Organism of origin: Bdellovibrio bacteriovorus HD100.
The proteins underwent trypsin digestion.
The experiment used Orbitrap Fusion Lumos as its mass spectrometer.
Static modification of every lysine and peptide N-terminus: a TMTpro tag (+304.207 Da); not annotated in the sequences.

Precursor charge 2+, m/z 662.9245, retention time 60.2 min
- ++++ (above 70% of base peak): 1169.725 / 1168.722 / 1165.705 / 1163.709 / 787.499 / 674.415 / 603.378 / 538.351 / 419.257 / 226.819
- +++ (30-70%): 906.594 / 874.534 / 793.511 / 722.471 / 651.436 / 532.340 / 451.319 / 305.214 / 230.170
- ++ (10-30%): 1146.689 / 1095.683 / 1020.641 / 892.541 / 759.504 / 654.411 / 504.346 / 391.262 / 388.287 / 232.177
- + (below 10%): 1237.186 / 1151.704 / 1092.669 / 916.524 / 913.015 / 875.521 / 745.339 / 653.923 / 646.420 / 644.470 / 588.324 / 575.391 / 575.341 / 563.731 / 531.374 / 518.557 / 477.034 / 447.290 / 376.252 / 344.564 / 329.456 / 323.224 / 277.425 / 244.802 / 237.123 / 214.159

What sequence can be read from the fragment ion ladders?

With a charge of 2+, the precursor at m/z 662.9245 amounts to 1323.834 Da as a neutral molecule.

y ions in order from the C-terminus, measured from water plus a proton (19.018):
y1 451.319: +432.301 = K(+304.21)
y2 538.351: +87.032 = S
y3 651.436: +113.085 = L/I
y4 722.471: +71.035 = A
y5 793.511: +71.040 = A
y6 906.594: +113.083 = L/I
MH+ minus the last y ion: 418.25 = N with the terminal +304.21

Here is the b series, read from the N-terminus and starting from a proton (1.007):
b1 419.257: +418.250 = N with the terminal +304.21
b2 532.340: +113.083 = L/I
b3 603.378: +71.038 = A
b4 674.415: +71.037 = A
b5 787.499: +113.084 = L/I
b6 874.534: +87.035 = S
Gap between the last b ion and the whole peptide (MH+, less water): 432.30 = K(+304.21)

The peptide assignment is NLAALSK, for which the calculated mass is 1323.837 Da. The masses do not tell L from I, so that choice is not read from the ladders.

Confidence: 99%
Identified fragments:
m/z 674.415: b4
m/z 419.257: b1
m/z 603.378: b3
m/z 787.499: b5
m/z 538.351: y2
m/z 722.471: y4
m/z 451.319: y1
m/z 651.436: y3
m/z 532.340: b2
m/z 793.511: y5
m/z 305.214: cleaved tag
m/z 874.534: b6
m/z 906.594: y6
m/z 504.346: a2
m/z 654.411: precursor-NH3^2
m/z 759.504: a5
m/z 391.262: a1
m/z 646.420: a4
m/z 653.923: precursor-H2O^2